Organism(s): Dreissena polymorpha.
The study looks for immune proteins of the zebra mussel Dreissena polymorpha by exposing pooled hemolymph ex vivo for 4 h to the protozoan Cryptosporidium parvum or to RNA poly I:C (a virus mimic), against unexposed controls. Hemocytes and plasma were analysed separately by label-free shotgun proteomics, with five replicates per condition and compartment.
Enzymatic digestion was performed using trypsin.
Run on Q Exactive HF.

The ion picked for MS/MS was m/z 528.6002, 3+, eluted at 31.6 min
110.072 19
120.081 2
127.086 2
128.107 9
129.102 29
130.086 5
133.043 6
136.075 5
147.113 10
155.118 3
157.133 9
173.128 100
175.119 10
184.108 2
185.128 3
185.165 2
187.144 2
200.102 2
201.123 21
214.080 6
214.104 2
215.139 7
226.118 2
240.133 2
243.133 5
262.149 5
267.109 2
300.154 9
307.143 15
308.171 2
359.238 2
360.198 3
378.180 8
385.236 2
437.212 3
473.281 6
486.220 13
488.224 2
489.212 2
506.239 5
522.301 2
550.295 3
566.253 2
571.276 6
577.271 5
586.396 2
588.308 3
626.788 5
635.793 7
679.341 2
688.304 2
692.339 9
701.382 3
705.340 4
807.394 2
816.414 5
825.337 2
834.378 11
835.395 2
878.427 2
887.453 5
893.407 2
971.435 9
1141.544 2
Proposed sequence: TVIEGLHEQAQAC(cam)K
How sure: confident
Elemental formula: C66H110N20O23S
Calculated mass: 1582.7773 Da
Error: +0.9 ppm
Matched intensity: 74%
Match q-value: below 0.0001
Observed mass: 1582.779 Da
Order not shown by the fragments: T1-V2, G5-L6
Labelled peaks:
110.072 19 immonium H
120.081 2 ?
127.086 2 ?
128.107 9 ?
129.102 29 y1-H2O
130.086 5 y1-NH3
133.043 6 immonium C(cam)
136.075 5 ?
147.113 10 y1
155.118 3 ?
157.133 9 ?
173.128 100 a2
175.119 10 ?
184.108 2 ?
185.128 3 ?
185.165 2 ?
187.144 2 ?
200.102 2 internal QA
201.123 21 b2
214.080 6 ?
214.104 2 ?
215.139 7 internal IE-CO
226.118 2 ?
240.133 2 ?
243.133 5 internal IE
262.149 5 ?
267.109 2 internal HE
300.154 9 internal IEG
307.143 15 y2
308.171 2 internal GLH
359.238 2 ?
360.198 3 ?
378.180 8 y3
385.236 2 ?
437.212 3 internal EGLH
473.281 6 ?
486.220 13 y8 2+
488.224 2 ?
489.212 2 y4-NH3
506.239 5 y4
522.301 2 ?
550.295 3 ?
566.253 2 ?
571.276 6 y10 2+
577.271 5 y5
586.396 2 ?
588.308 3 ?
626.788 5 y11-H2O 2+
635.793 7 y11 2+
679.341 2 ?
688.304 2 y6-NH3
692.339 9 y12 2+
701.382 3 ?
705.340 4 y6
807.394 2 ?
816.414 5 ?
825.337 2 ?
834.378 11 y7
835.395 2 ?
878.427 2 ?
887.453 5 ?
893.407 2 ?
971.435 9 y8
1141.544 2 y10